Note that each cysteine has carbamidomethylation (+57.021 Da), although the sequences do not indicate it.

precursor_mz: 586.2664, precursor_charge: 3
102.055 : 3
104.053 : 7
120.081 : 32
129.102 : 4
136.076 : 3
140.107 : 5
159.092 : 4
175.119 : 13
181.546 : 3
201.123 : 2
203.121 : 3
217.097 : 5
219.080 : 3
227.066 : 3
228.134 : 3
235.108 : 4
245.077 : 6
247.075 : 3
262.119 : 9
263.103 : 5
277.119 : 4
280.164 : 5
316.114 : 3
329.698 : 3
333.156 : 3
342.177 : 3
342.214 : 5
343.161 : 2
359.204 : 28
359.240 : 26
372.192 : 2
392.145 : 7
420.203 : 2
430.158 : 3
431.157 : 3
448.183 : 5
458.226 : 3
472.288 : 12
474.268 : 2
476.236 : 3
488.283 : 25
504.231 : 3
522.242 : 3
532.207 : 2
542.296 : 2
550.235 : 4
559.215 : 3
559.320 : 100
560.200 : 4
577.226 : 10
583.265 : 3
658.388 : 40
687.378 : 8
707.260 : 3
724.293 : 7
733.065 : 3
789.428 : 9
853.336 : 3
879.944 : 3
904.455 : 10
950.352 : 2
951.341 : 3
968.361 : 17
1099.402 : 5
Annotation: Imm-E at 102.055, Imm-M at 104.053, Imm-F at 120.081, y1 at 175.119, int(DM-28) at 219.080, int(DE-18) at 227.066, int(DE) at 245.077, int(DM) at 247.075, b2 at 262.119, int(EF) at 277.119, y4^2+ at 280.164, int(ADE) at 316.114, y5^2+ at 329.698, b3 at 333.156, y2-17 at 342.214, y2 at 359.240, int(DEF) at 392.145, int(NADE) at 430.158, b4-17 at 431.157, b4 at 448.183, y3 at 488.283, y4-17 at 542.296, b5-18 at 559.215, y4 at 559.320, b5-17 at 560.200, b5 at 577.226, y5 at 658.388, b6-17 at 707.260, b6 at 724.293, y6 at 789.428, b7 at 853.336, y7 at 904.455, b8-18 at 950.352, b8-17 at 951.341, b8 at 968.361, b9 at 1099.402
Interpretation: FNADEFEDMVAEK[Propionyl]R, high, 90%
Chemical formula: C76H113N19O27S
Precursor error: -0.0 ppm
Intensity explained: 75%
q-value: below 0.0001
Source protein: Large ribosomal subunit protein uL16 (RPL10, P27635)
Location: 176-189

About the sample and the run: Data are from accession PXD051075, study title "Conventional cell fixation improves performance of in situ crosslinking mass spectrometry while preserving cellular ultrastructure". Species listed for the study: Escherichia coli and Homo sapiens. Sample details: strain: A549; material: cells; treatment: 4% formaldehyde fixation; dose: 1 mM labeling reagent; time: 30 min labeling; medium: Ham's F-12K with 10% FBS. Protein cleavage by trypsin. The peptide ions were fragmented by HCD; the mass spectrometer was Orbitrap Eclipse.